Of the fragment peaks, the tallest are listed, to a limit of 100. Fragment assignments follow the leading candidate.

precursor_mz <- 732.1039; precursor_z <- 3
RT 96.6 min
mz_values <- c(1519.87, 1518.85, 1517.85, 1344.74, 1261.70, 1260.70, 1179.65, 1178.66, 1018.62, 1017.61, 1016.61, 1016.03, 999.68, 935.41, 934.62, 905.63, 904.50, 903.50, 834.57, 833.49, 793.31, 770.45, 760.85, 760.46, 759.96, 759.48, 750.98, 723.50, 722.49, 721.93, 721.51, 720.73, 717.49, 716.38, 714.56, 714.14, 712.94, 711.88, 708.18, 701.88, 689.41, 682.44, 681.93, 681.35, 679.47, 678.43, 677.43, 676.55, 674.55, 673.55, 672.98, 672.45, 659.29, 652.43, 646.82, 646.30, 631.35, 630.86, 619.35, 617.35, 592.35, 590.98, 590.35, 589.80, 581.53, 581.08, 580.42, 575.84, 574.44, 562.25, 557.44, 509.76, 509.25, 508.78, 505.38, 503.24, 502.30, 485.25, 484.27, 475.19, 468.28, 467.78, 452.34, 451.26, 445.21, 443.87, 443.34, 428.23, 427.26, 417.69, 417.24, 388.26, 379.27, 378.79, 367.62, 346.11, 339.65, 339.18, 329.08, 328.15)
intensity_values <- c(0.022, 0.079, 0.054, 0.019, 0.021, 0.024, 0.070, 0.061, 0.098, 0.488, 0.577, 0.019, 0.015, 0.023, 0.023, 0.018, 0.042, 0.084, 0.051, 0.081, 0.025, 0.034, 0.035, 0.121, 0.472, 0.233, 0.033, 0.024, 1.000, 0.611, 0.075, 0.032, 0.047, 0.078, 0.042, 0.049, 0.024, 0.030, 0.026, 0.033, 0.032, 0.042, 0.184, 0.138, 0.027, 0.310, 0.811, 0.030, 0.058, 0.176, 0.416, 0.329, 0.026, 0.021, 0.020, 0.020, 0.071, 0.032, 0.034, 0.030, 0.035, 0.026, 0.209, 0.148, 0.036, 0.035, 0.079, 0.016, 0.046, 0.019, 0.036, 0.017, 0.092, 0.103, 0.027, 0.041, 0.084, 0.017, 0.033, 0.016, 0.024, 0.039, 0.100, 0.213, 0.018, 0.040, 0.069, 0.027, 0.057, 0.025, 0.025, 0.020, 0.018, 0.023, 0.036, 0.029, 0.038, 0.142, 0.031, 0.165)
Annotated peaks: y1 +K(+304.21) (451.26), y2 +E (580.42), y3 +P (677.43), y3²⁺ (339.18), y5 +VG (833.49), y5²⁺ (417.24), y6 +T (934.62), y6²⁺ (467.78), y8 +PF (1178.66), y8²⁺ (589.80), b3 +(+304.21)-GLV (574.44), b6 +VTE (903.50), b7 +L (1016.61), b7²⁺ (508.78), b9 +PF (1260.70), b9²⁺ (630.86), b10²⁺ +T (681.35), b12 +VG (1517.85), b12²⁺ (759.48), y4-H2O (716.38), b10-H2O²⁺ (672.45), b11-H2O²⁺ (721.93), y3 M+1 (678.43), y4-H2O M+1 (717.49), y5 M+1 (834.57), b6 M+1 (904.50), b9 M+1 (1261.70)
Peptide candidates:
1. (+304.21)-GLVVTELPFTVGPEK(+304.21): 99%
Formula: C90[13C]14H170N18[15N]4O28 | Calculated mass: 2193.2906 Da | Mass error: -0.3 ppm | Intensity explained: 44% | Bonds covered: 8 of 14 | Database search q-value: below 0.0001 | Observed mass: 2193.290 Da | Order not shown by the fragments: G1-V3, V4-E6, P8-F9, V11-G12

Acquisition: Source organism: Streptomyces formicae. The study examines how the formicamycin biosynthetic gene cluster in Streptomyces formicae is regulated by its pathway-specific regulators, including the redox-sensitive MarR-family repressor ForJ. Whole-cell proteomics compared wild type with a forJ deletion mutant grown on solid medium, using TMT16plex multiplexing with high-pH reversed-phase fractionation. Recorded for this sample: material: whole-cell biomass; medium: SFM agar; time: 5 days growth. For digestion, trypsin was used. Acquired on Orbitrap Eclipse with CID. Fragment tolerance: 0.5 m/z.